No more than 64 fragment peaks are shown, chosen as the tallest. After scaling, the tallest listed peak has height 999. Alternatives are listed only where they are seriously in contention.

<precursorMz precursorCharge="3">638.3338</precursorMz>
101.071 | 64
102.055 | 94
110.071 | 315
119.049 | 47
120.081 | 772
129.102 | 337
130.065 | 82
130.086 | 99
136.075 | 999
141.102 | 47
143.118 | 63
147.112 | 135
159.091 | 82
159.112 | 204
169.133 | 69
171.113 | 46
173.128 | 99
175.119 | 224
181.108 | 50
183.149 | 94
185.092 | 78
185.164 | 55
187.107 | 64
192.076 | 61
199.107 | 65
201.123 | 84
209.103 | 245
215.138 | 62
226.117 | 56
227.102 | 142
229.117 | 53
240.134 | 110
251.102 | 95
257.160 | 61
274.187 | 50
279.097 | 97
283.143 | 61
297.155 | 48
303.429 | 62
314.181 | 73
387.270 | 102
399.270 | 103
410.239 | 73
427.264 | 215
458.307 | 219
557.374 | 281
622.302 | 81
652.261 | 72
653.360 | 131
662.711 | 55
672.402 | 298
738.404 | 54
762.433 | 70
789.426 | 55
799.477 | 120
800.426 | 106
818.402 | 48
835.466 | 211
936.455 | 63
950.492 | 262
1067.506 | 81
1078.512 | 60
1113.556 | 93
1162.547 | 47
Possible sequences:
- AK[Carbamidomethyl]GIPEFYDYDVALVR (tentative, 45%)
- [Carbamidomethyl]-AKGIPEFYDYDVALVR (speculative, 30%)
- something else (speculative, 25%)
Fragment ions, assuming the first: y1 +R (175.119); y2 +V (274.187); y3 +L (387.270); y4 +A (458.307); y5 +V (557.374); y6 +D (672.402); y7 +Y (835.466); y8 +D (950.492); y9 +Y (1113.556); b2 +AK[Carbamidomethyl] (257.160); b3 +G (314.181); b4 +I (427.264); b6 +PE (653.360); b7 +F (800.426); b9 +YD (1078.512); y10-NH3 2+ (622.302); b2-NH3 (240.134); b2-H2O 2+ (120.081); b3-NH3 (297.155); b4-NH3 (410.239); a4 (399.270); internal-GI-CO (143.118); internal-GI (171.113); internal-PE-CO (199.107); internal-PE (227.102); internal-YD-CO (251.102); internal-YD (279.097); internal-PEFYD (652.261); imm. E (102.055); imm. Y (136.075)

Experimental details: Protease used: trypsin. The spectra were recorded on Q Exactive HF-X.